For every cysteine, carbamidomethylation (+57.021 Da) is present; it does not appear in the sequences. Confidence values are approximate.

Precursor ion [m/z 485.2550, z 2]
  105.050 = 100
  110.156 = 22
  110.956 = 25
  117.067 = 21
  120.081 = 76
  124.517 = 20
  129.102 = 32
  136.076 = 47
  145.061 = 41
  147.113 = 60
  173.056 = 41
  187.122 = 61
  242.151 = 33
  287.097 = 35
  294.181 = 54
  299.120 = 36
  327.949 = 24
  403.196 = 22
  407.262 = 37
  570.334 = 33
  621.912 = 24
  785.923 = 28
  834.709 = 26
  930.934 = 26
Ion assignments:
mz,ion
147.11,y(1) +K
294.18,y(2) +F
407.26,y(3) +L
570.33,y(4) +Y
173.06,b(2) +DG
287.10,b(3) +N
129.10,y(1)-H2O
145.06,a(2)
120.08,immonium F
136.08,immonium Y
First choice: DGNLYLFK, 0.99
Mods: none; Molecular formula: C46H68N10O13; Theoretical neutral mass: 968.4967 Da; Matched intensity: 49%; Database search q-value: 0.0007; Order not shown by the fragments: D1-G2

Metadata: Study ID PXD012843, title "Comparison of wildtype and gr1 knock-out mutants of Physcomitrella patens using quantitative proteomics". The sample was prepared from Physcomitrium patens. Conditions of this sample: material: protonema; treatment: high light; time: 1 h; mixed genotypes: wild type background (plastid roGFP2 sensor line) and gr1 knockout. The sample was digested using trypsin. Spectra from Q Exactive, fragmentation method HCD.